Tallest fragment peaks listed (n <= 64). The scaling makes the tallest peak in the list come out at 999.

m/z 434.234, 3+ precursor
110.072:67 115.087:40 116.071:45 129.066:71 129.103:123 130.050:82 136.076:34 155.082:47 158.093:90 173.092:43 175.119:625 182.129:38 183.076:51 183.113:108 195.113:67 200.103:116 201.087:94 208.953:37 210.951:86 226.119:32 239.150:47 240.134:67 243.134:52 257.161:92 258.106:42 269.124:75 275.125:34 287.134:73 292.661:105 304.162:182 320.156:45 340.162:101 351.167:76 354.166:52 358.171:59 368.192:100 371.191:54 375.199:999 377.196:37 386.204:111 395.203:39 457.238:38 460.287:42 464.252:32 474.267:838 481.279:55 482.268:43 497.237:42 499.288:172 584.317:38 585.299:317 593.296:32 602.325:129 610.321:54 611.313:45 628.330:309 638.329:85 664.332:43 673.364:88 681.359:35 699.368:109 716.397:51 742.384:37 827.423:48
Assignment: KQELEAQVAER
Estimated confidence: near certain, 99%
Mods: none; Molecular formula: C54H93N17O20; Intensity explained: 74%; Backbone bonds with an ion: 9 of 10; Precursor neutral mass: 1299.680 Da; Residues whose order the peaks leave open: K1-Q2
Fragment assignments: {"158.093": "y1-NH3+", "173.092": "int. EA-CO", "175.119": "y1+", "183.076": "int. EA-H2O", "200.103": "int. AQ", "201.087": "int. EA", "239.150": "b2-H2O+", "240.134": "b2-NH3+", "243.134": "int. EL", "257.161": "b2+", "287.134": "y2-NH3+", "292.661": "y5-H2O++", "304.162": "y2+", "358.171": "y3-NH3+", "368.192": "b3-H2O+", "371.191": "int. QEL", "375.199": "y3+", "386.204": "b3+", "457.238": "y4-NH3+", "474.267": "y4+", "481.279": "b4-H2O+", "499.288": "b4+", "584.317": "y5-H2O+", "585.299": "y5-NH3+", "602.325": "y5+", "610.321": "b5-H2O+", "628.330": "b5+", "673.364": "y6+", "681.359": "b6-H2O+", "699.368": "b6+", "827.423": "b7+"}

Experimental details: Species of origin: Homo sapiens. Proteins were proteolysed with trypsin. Peptide fragmentation: HCD.